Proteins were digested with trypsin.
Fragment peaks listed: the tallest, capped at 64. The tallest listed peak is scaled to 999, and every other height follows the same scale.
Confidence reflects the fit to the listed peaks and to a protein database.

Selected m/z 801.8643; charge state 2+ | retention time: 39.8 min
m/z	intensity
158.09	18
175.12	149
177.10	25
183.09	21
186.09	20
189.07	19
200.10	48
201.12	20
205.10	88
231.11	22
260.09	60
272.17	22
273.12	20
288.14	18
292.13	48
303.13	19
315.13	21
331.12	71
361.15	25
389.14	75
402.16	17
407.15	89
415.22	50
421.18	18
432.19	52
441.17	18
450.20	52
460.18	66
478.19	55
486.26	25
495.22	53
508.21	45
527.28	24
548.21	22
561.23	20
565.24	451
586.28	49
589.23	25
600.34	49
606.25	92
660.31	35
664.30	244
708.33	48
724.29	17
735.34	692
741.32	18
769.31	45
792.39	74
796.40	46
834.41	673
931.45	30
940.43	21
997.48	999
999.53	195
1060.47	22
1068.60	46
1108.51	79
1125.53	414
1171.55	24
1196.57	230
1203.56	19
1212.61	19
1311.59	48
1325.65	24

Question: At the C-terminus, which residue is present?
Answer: R, that is, arginine.

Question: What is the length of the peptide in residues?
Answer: Residue count: 15.

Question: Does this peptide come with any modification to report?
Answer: No.

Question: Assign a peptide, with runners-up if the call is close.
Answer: FGSDAQYVAVGSMDR
Assignment confidence: 99%
Next best: nothing close

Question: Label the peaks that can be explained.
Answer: y9 997.48; y7 735.34; y8 834.41; y5 565.24; y10 1125.53; y6 664.30; y11 1196.57; y1 175.12; b6 606.25; b4 407.15; b2 205.10; y10-17 1108.51; b4-18 389.14; internal GSDA 331.12; b5-18 460.18; internal GSD 260.09; b5 478.19; a5 450.20; internal AQ 200.10; b3 292.13; y12 1311.59; y4 508.21; b7 769.31; a2 177.10; b6-17 589.23; y5-17 548.21; internal DAQ 315.13; y2-17 273.12; y3 421.18; y1-17 158.09; a7 741.32; internal SDAQ 402.16

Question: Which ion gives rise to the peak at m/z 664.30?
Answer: The annotation at m/z 664.30 is y6, which stands for the last 6 residues (VGSMDR), charge 1+.

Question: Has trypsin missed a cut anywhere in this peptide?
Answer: Zero missed sites.

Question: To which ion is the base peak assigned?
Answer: At m/z 997.48: y9, corresponding to the last 9 residues (YVAVGSMDR), charge 1+.

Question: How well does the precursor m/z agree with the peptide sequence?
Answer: Error in ppm: -0.2 (calculated m/z 801.8645).